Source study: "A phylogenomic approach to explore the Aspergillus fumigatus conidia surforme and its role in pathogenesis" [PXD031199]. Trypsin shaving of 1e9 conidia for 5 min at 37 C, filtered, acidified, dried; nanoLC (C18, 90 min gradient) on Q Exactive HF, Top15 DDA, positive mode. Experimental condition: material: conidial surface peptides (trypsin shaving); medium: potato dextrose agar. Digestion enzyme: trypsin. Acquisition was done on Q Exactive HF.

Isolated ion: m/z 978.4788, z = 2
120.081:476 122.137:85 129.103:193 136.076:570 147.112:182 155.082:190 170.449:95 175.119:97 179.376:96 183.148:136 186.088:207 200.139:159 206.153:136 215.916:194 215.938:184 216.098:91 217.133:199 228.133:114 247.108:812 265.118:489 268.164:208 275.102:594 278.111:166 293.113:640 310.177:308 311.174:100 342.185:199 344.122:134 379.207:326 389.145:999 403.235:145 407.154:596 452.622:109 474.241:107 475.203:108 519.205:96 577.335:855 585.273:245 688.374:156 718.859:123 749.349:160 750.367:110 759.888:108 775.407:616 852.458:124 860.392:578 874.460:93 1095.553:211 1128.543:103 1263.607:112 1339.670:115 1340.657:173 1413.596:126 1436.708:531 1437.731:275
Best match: EYNLPPFGGEFQPGLYK
Probability correct: 99%
Modifications: none | Molecular formula: C94H130N20O26 | Calculated mass: 1954.9465 Da | Mass error: -1.8 ppm | Cleavages seen: 9 of 16 | Measured neutral mass: 1954.943 Da | Termini: one end was not made by the enzyme | Residues the ladder does not order: E1-Y2, P6-F7, G8-E10, F11-Q12, P13-L15
Identified fragments: 120.08 imm(F), 129.10 y1-H2O, 136.08 imm(Y), 147.11 y1, 155.08 int. PG, 200.14 int. NL-CO, 228.13 int. NL, 265.12 a2, 268.16 int. PGL, 275.10 b2-H2O, 278.11 int. YN, 293.11 b2, 310.18 y2, 389.15 b3-H2O, 407.15 b3, 577.34 y5, 688.37 y6-NH3, 718.86 y13++, 775.41 y14++, 852.46 y7, 1095.55 y10, 1339.67 y12, 1436.71 y13